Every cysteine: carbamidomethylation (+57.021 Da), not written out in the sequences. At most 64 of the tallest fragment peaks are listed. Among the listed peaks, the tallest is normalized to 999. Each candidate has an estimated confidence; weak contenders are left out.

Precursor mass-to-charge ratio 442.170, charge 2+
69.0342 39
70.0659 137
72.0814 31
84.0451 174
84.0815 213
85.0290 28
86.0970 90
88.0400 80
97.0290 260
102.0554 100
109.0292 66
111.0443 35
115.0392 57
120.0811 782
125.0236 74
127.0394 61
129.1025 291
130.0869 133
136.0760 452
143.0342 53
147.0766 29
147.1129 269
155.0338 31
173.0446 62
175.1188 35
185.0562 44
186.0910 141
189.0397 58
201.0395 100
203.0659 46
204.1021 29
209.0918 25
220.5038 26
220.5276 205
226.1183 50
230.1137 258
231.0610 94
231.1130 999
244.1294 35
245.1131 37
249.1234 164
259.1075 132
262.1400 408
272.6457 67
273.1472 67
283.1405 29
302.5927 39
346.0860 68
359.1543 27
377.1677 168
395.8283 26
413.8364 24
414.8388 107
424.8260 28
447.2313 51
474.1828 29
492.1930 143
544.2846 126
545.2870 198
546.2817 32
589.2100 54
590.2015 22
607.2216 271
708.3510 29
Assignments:
84.0451,immonium E-H2O
84.0815,immonium K-NH3
88.0400,immonium D
102.0554,immonium E
120.0811,immonium F
129.1025,y(1)-H2O
130.0869,y(1)-NH3
147.1129,y(1)
244.1294,y(2)-H2O
245.1131,y(2)-NH3
262.1400,y(2)
346.0860,internal DDD
359.1543,y(3)-H2O
377.1677,y(3)
474.1828,y(4)-H2O
492.1930,y(4)
Sequences that fit:
  FDEDDDK [65%]
  FEDDDDK [25%]
Neutral mass: 882.325 Da

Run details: The digestion used trypsin. Note that the data were acquired on Q Exactive HF with HCD fragmentation.